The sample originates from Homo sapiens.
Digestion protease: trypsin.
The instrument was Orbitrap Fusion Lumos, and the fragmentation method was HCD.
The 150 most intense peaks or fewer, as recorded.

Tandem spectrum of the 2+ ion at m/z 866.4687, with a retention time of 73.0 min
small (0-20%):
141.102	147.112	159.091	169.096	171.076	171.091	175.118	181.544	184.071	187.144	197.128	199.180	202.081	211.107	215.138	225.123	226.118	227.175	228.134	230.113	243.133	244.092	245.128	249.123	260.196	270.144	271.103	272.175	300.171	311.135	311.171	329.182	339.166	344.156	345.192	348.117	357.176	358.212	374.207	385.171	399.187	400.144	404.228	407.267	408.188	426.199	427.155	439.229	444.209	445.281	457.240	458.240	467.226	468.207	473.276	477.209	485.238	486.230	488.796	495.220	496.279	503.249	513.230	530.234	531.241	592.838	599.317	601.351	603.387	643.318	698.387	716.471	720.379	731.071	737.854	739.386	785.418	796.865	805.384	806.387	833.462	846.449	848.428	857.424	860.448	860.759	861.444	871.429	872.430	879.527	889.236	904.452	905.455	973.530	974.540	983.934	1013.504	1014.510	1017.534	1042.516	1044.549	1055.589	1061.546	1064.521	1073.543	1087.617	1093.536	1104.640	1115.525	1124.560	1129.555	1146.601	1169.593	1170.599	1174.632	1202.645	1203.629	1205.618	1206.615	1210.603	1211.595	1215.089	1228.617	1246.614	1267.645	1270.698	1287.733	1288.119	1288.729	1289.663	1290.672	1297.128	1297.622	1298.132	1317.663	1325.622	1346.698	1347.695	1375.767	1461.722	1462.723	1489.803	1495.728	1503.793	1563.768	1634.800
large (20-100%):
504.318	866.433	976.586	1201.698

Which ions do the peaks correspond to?
  147.11 y1
  260.20 y2
  407.27 y3
  504.32 y4
  603.39 y5
  716.47 y6
  879.53 y7
  976.59 y8
  488.80 y8++
  1104.64 y9
  1201.70 y10
  601.35 y10++
  1288.73 y11
  1375.77 y12
  1489.80 y13
  243.13 b2
  357.18 b3
  444.21 b4
  531.24 b5
  1129.56 b10
  1228.62 b11
  1087.62 y9-NH3
  592.84 y10-NH3++
  225.12 b2-H2O
  339.17 b3-H2O
  426.20 b4-H2O
  513.23 b5-H2O
  1210.60 b11-H2O
  215.14 a2
  329.18 a3
  503.25 a5
  184.07 NS-H2O internal
  197.13 VP internal
  202.08 NS internal
  226.12 PQ internal
  228.13 LN internal
  245.13 PF internal
  358.21 PFL internal
  374.21 PYL internal
  473.28 PYLV internal
  599.32 PQPYL internal
  698.39 PQPYLV internal

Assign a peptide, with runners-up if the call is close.
ELNSSPQPYLVPFLK (prob. 99%)

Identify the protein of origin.
Transcription initiation factor TFIID subunit 4 (TAF4, O00268), residues 644 to 658.

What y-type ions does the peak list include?
y1, y2, y3, y4, y5, y6, y7, y8, y9, y10, y11, y12 and y13.

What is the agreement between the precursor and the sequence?
The theoretical m/z is 866.4694, which gives an error of -0.9 ppm.

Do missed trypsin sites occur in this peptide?
Missed sites: 0.